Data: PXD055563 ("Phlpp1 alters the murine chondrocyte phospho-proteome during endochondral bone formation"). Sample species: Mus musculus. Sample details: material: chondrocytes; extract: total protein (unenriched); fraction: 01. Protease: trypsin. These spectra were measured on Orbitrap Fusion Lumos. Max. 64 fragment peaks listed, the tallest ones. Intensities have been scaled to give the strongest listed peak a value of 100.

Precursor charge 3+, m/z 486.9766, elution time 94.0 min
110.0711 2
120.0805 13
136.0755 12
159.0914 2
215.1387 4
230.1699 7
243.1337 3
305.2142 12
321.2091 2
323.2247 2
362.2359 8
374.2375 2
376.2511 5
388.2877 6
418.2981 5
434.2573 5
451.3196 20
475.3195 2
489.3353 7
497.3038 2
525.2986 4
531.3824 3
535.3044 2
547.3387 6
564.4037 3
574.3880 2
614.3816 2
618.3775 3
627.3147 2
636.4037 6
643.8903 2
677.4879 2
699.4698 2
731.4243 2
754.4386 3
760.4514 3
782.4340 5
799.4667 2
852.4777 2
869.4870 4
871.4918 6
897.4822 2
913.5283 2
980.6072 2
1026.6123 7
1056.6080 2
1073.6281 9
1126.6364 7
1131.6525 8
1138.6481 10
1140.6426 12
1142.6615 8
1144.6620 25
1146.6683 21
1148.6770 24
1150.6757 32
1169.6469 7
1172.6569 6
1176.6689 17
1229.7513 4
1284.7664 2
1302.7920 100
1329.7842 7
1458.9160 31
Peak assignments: y1 = 451.3196; y2 = 564.4037; y3 = 677.4879; b1 = 362.2359; b2 = 475.3195; b3 = 574.3880; b5 = 782.4340; a5 = 754.4386; precursor = 1458.9160; intact tag = 305.2142
Putative IDs:
#1 [TMTpro]-GLVGEIIK[TMTpro] and a sodium ion in place of a proton (+21.982 Da), position not fixed by the fragments (40%)